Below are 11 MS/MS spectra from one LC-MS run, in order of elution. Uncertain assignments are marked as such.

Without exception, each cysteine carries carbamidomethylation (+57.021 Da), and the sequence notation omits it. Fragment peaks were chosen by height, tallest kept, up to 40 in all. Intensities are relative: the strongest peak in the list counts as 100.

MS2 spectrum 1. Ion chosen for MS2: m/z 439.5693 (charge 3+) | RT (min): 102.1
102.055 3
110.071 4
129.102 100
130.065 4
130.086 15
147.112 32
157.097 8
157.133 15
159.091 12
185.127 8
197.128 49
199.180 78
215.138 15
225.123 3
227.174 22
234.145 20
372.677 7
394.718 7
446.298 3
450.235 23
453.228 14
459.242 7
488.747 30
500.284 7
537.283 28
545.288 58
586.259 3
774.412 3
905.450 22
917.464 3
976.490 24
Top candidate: ELGVEYHIVEK via the M+1 peak (0.90)
Theoretical neutral mass: 1314.6820 Da
Precursor neutral mass: 1315.686 Da (M+1 peak)
Fragment matches: 102.055 a1, 110.071 Imm-H, 129.102 y1-18, 130.086 y1-17, 147.112 y1, 215.138 a2, 225.123 b2-18, 394.718 y6^2+, 450.235 y7-18^2+, 459.242 y7^2+, 537.283 y9^2+, 917.464 y7

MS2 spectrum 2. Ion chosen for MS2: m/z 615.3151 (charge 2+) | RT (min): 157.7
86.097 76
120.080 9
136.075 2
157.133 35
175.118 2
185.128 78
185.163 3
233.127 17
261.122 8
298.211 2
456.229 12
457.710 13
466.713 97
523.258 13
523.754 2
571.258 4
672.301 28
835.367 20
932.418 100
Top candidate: ALLPYTDSHGR (0.99)
Theoretical neutral mass: 1228.6200 Da
Precursor neutral mass: 1228.616 Da
Peptide ends: one end was not made by the enzyme
Fragment matches: 86.097 Imm-L/I, 136.075 Imm-Y, 157.133 a2, 175.118 y1, 185.128 b2, 233.127 int. PY-28, 261.122 int. PY, 298.211 b3, 456.229 y4, 457.710 y8-18^2+, 466.713 y8^2+, 523.258 y9^2+, 571.258 y5, 672.301 y6, 835.367 y7, 932.418 y8

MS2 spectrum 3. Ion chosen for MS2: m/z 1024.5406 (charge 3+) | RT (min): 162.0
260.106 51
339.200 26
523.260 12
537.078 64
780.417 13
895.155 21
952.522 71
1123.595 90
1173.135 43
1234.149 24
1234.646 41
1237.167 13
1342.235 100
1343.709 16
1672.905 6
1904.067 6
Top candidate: GAMQPIQVGGIDPAEEGKVSIVGQHIVQGR via the M+1 peak (0.60)
Precursor neutral mass: 3070.600 Da (M+1 peak)
Fragment matches: 260.106 b3, 952.522 y18^2+, 1123.595 y22^2+, 1173.135 y23^2+, 1237.167 y24^2+, 1342.235 y26^2+

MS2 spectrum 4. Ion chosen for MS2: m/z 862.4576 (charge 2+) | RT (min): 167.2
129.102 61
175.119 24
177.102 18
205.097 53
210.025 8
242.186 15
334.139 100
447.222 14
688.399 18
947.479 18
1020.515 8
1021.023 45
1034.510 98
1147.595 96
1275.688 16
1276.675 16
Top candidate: GFELKLSSEVQDITR via the M+2 peak (0.99)
Theoretical neutral mass: 1720.8996 Da
Precursor neutral mass: 1722.901 Da (M+2 peak)
Fragment matches: 175.119 y1, 177.102 a2, 205.097 b2, 242.186 int. LK, 334.139 b3, 447.222 b4, 688.399 b6, 947.479 y8, 1034.510 y9, 1147.595 y10, 1275.688 y11

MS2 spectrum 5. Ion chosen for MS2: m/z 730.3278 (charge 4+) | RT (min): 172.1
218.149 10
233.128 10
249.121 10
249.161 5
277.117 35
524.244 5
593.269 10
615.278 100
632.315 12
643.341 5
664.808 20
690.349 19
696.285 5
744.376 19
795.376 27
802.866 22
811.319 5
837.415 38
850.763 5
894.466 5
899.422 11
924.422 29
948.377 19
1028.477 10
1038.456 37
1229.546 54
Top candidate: ARPYSGYENFEFEVPLAHN(deam)GDAYDR (0.98)
Theoretical neutral mass: 2917.2944 Da
Precursor neutral mass: 2917.282 Da
Fragment matches: 249.121 int. FE-28, 277.117 int. FE, 524.244 y4, 593.269 b10^2+, 615.278 y11^2+, 632.315 b6, 664.808 y12^2+, 696.285 y6, 795.376 b7, 802.866 y14^2+, 811.319 y7, 924.422 b8, 948.377 y8, 1038.456 b9, 1229.546 y11

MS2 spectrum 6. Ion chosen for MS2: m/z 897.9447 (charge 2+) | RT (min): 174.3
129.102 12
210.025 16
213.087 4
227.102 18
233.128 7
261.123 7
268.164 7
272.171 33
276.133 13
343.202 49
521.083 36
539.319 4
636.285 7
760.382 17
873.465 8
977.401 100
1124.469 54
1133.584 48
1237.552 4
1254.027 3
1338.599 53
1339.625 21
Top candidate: ATIGITLFPEDGDSTEK via the M+1 peak (0.90)
Theoretical neutral mass: 1792.8731 Da
Precursor neutral mass: 1793.875 Da (M+1 peak)
Fragment matches: 129.102 y1-18, 227.102 int. PE, 268.164 b3-18, 539.319 b6-18, 636.285 y6, 977.401 y9, 1124.469 y10, 1237.552 y11, 1338.599 y12

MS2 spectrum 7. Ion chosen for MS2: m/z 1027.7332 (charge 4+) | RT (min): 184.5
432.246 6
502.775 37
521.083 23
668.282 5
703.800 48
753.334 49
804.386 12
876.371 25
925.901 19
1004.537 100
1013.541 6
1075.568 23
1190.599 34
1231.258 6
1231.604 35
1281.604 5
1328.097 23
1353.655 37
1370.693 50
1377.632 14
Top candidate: AKYHGYDNEQEGVM(ox)DVVNGKADAFVYDAPYNVVAVDK via the M+1 peak (0.60)
Precursor neutral mass: 4106.904 Da (M+1 peak)
Fragment matches: 432.246 y4, 502.775 y9^2+, 668.282 b11^2+, 1004.537 y9, 1075.568 y10, 1190.599 y11, 1328.097 b24^2+, 1353.655 y12, 1377.632 b25^2+

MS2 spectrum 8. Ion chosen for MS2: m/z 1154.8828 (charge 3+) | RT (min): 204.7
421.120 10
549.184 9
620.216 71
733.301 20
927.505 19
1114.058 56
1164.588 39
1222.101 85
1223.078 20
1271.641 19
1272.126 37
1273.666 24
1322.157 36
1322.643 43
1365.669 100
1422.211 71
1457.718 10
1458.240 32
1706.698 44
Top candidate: CMQ(deam)QALSTVDTPIDYLNTHGTSTPVGDVAEIK (0.80); CMQQ(deam)ALSTVDTPIDYLNTHGTSTPVGDVAEIK (0.10)
The doubt is over which residue is modified.
Precursor neutral mass: 3461.627 Da
Fragment matches, assuming the first: 421.120 b3, 549.184 b4, 620.216 b5, 733.301 b6, 927.505 y9, 1114.058 y21^2+, 1164.588 y22^2+, 1222.101 y23^2+, 1271.641 y24^2+, 1273.666 y13, 1322.157 y25^2+, 1365.669 y26^2+, 1422.211 y27^2+, 1457.718 y28^2+

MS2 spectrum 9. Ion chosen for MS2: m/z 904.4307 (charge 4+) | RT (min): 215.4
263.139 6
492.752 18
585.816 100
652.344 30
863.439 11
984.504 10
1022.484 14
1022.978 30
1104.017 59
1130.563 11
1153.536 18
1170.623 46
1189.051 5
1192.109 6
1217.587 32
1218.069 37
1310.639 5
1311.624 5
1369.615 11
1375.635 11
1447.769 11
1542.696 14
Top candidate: YVTCLDLGAWGAVYTEGWDREVSPPEDKAEAK via the M+2 peak (0.90)
Theoretical neutral mass: 3611.6879 Da
Precursor neutral mass: 3613.694 Da (M+2 peak)
Fragment matches: 263.139 b2, 492.752 y9^2+, 984.504 y9, 1022.484 y18^2+, 1022.978 y18^2+ M+1, 1104.017 y19^2+, 1153.536 y20^2+, 1170.623 y11, 1189.051 y21^2+, 1217.587 y22^2+, 1310.639 y23^2+

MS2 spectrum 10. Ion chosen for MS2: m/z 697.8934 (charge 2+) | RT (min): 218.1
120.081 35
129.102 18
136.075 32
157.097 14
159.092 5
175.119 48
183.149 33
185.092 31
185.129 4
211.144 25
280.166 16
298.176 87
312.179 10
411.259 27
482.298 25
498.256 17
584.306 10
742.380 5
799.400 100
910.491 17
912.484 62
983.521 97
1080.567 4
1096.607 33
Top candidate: SPLLALGMLWHR via the M+1 peak (0.99)
Theoretical neutral mass: 1392.7700 Da
Precursor neutral mass: 1393.772 Da (M+1 peak)
Fragment matches: 157.097 a2, 159.092 Imm-W, 175.119 y1, 183.149 int. PL-28, 185.092 b2, 185.129 int. LA, 211.144 int. PL, 280.166 b3-18, 298.176 b3, 312.179 y2, 411.259 b4, 482.298 b5, 498.256 y3, 742.380 y5, 799.400 y6, 912.484 y7, 983.521 y8, 1096.607 y9

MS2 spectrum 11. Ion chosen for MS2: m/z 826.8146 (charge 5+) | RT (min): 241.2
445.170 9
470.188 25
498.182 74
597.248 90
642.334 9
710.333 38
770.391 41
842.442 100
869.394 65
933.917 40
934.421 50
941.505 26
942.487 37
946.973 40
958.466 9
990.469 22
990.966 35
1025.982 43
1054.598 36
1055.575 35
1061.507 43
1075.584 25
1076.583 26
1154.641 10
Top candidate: IKSYHDYGTFTPLQVAAIAALEGDQQCVRDIAEQYR via the M+3 peak (0.60)
Precursor neutral mass: 4129.037 Da (M+3 peak)
Fragment matches: 710.333 y11-18^2+, 869.394 y14^2+, 933.917 y15^2+, 934.421 y15^2+ M+1, 946.973 b17^2+, 990.469 y16^2+, 990.966 y16^2+ M+1, 1025.982 y17^2+, 1061.507 y18^2+

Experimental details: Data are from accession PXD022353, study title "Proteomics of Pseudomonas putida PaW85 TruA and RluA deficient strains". The sample under study is from Pseudomonas putida KT2440. Cells grown in M9 glucose + casamino acids to mid-log (OD580 ~1.0); whole-cell proteome trypsin digested; label-free LC-MS/MS on Agilent 1200 nanoLC with LTQ Orbitrap XL; MaxQuant/Perseus quantification. The sample: strain: PaW85 (KT2440 isogenic); material: whole cells; genotype: truA deletion; medium: M9 glucose + casamino acids; time: mid-log phase. Proteins were proteolysed with trypsin. MS/MS acquired on LTQ Orbitrap XL.